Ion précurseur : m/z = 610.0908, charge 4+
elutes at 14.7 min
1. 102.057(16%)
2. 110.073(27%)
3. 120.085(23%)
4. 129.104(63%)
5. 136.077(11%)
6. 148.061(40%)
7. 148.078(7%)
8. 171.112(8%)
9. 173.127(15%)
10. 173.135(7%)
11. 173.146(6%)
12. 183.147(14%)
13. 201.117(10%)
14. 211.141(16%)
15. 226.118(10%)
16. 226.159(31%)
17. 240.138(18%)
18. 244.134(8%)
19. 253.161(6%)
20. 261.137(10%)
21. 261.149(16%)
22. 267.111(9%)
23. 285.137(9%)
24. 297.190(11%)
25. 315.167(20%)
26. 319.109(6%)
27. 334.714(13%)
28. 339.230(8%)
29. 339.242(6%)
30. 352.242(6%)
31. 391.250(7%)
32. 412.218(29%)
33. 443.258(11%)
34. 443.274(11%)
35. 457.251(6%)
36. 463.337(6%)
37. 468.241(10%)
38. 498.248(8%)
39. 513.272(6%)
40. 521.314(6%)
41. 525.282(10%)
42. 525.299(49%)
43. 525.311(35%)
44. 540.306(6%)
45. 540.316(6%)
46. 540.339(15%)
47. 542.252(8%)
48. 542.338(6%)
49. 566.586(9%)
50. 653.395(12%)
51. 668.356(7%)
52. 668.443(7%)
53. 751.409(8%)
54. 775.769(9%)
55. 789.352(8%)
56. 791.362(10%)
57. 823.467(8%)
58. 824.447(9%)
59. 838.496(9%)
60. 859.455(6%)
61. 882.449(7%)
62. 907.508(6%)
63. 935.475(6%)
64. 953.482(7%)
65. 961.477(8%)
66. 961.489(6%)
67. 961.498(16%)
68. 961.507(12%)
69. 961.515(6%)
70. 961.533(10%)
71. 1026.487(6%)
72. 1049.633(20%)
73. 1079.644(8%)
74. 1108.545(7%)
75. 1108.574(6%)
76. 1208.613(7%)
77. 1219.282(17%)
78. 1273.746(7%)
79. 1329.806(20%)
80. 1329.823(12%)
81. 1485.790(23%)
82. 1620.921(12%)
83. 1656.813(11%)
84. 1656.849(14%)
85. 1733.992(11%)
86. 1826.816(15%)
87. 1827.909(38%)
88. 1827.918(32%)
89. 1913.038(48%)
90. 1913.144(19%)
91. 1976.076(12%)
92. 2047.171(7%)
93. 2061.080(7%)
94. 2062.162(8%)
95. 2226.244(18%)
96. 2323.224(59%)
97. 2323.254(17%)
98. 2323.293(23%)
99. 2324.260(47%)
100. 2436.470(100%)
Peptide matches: {"LPKADKKAVIQHFQEKVESLE": "98%"}
PTMs: none; Elemental formula: C110H181N29O33; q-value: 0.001
Assigned peaks: imm. H (110.073), y1 (148.061), a2 (183.147), b2 (211.141), y2 (261.149), int(PKA) (297.190), int(KAD) (315.167), b3 (339.242), b7(2+) (391.250), int(PKAD) (412.218), int(KADK) (443.258), b5 (525.299), int(PKADK) (540.316), b6 (653.395), y8 (961.489), y9 (1108.545), b12 (1329.806), y14 (1656.849), b15 (1733.992), y16 (1913.038), y20 (2324.260)

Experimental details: The sample under study is from Homo sapiens. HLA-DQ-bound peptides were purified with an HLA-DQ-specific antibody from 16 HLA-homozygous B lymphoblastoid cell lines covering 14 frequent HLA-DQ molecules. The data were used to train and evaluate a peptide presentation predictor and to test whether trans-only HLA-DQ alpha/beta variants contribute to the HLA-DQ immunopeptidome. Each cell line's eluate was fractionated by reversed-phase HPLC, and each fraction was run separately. No enzymatic digestion preceded the measurement of these peptides. MS used: TripleTOF 5600.